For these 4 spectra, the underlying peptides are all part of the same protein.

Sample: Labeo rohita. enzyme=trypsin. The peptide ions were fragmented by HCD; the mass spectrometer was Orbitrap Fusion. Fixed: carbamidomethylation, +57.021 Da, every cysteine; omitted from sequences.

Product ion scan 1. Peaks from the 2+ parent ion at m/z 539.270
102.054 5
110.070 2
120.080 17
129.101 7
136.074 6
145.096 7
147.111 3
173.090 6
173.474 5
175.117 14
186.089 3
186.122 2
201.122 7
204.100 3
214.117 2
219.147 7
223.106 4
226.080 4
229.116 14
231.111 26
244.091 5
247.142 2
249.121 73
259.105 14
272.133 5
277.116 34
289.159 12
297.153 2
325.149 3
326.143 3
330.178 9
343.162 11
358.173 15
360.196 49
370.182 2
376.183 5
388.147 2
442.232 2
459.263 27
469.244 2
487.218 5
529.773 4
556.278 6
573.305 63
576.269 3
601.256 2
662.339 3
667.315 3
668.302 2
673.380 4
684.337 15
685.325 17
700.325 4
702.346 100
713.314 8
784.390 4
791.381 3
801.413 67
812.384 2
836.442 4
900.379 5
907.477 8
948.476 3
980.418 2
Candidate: EFVENVANR, probability 0.99
Identified fragments:
y1: 175.12
y2: 289.16
y3: 360.20
y4: 459.26
y5: 573.31
y6: 702.35
y7: 801.41
y8: 948.48
b2: 277.12
b3: 376.18
y2-NH3: 272.13
y4-NH3: 442.23
y5-NH3: 556.28
y6-H2O: 684.34
y6-NH3: 685.33
y6-NH3²⁺: 343.16
y7-NH3: 784.39
b2-H2O: 259.11
b3-H2O: 358.17
b4-H2O: 487.22
b5-H2O: 601.26
b6-H2O: 700.33
a1: 102.05
a2: 249.12
internal NV-CO: 186.12
internal VE-CO: 201.12
internal NV: 214.12
internal FV-CO: 219.15
internal EN-H2O: 226.08
internal VE: 229.12
internal EN: 244.09
internal FV: 247.14
imm(F): 120.08

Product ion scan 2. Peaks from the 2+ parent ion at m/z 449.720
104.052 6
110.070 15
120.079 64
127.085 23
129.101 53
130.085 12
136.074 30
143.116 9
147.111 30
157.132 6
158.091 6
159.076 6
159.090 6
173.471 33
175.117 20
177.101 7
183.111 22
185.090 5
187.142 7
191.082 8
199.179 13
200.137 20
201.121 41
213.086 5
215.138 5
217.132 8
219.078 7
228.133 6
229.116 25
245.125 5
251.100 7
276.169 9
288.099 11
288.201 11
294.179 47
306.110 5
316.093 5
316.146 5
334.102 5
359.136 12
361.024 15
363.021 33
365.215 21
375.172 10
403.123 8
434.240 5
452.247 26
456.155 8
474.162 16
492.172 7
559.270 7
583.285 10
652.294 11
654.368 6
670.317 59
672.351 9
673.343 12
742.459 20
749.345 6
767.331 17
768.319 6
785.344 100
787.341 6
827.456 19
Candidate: IDSMSAFK, probability 0.99
Identified fragments:
y1: 147.11
y2: 294.18
y3: 365.22
y4: 452.25
y5: 583.29
y6: 670.32
y7: 785.34
b2: 229.12
b3: 316.15
y1-H2O: 129.10
y1-NH3: 130.09
y2-H2O: 276.17
y4-H2O: 434.24
y7-H2O: 767.33
y7-NH3: 768.32
a2: 201.12
internal SA: 159.08
internal SM-CO: 191.08
internal SM: 219.08
internal SMS-H2O: 288.10
internal SMS: 306.11
internal DSM-H2O: 316.09
internal DSM: 334.10
imm(M): 104.05
imm(F): 120.08

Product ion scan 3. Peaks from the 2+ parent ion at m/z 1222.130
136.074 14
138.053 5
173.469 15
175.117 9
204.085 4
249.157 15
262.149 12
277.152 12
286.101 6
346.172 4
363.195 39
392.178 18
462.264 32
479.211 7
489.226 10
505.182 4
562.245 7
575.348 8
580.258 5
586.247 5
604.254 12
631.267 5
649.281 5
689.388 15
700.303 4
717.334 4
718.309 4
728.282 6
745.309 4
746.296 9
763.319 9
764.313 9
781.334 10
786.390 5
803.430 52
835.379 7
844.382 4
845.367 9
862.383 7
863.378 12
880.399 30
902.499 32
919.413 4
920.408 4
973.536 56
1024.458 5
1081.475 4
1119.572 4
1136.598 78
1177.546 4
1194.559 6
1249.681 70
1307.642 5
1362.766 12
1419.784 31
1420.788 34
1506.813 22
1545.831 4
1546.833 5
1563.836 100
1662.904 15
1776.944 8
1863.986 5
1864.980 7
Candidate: YLDSTSNVGSGIIYAVNNIVTSR, probability 0.99
Identified fragments:
y1: 175.12
y2: 262.15
y3: 363.20
y4: 462.26
y5: 575.35
y6: 689.39
y7: 803.43
y8: 902.50
y9: 973.54
y10: 1136.60
y11: 1249.68
y12: 1362.77
y13: 1419.78
y14: 1506.81
y15: 1563.84
y16: 1662.90
y17: 1776.94
y18: 1863.99
b2: 277.15
b3: 392.18
b4: 479.21
b5: 580.26
b7: 781.33
b8: 880.40
b10: 1024.46
b11: 1081.48
b12: 1194.56
b13: 1307.64
y3-NH3: 346.17
y10-NH3: 1119.57
y15-H2O: 1545.83
b5-H2O: 562.25
b6-H2O: 649.28
b7-H2O: 763.32
b7-NH3: 764.31
b8-H2O: 862.38
b8-NH3: 863.38
b9-H2O: 919.41
a2: 249.16
imm(Y): 136.07
b9-H2O isotope: 920.41
y13 isotope: 1420.79
y15-H2O isotope: 1546.83
y18 isotope: 1864.98

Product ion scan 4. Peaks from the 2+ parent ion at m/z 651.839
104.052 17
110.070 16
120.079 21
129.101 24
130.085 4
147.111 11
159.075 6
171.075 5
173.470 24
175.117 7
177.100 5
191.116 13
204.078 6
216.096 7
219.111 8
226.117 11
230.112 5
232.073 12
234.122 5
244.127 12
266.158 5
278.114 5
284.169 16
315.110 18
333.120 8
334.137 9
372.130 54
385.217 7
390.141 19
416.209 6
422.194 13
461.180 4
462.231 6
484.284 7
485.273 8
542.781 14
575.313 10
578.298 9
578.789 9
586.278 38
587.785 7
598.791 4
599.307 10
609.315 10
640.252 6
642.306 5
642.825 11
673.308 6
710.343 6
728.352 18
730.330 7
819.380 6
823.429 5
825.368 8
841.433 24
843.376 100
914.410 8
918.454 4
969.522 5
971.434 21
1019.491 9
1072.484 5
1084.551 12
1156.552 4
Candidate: FADKLEDVTHK, probability 0.99
Identified fragments:
y1: 147.11
y2: 284.17
y3: 385.22
y4: 484.28
y5: 599.31
y6: 728.35
y7: 841.43
y8: 969.52
y8²⁺: 485.27
y9: 1084.55
y9²⁺: 542.78
y10²⁺: 578.30
b2: 219.11
b3: 334.14
b4: 462.23
b5: 575.31
b7: 819.38
b8: 918.45
b9: 1019.49
b10: 1156.55
y1-H2O: 129.10
y1-NH3: 130.09
y2-H2O: 266.16
y6-H2O: 710.34
y7-H2O: 823.43
a2: 191.12
p-H2O²⁺: 642.83
imm(H): 110.07
imm(F): 120.08

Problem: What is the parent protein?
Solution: Phosphorylase b kinase regulatory subunit (ROHU_015029, A0A498NR97).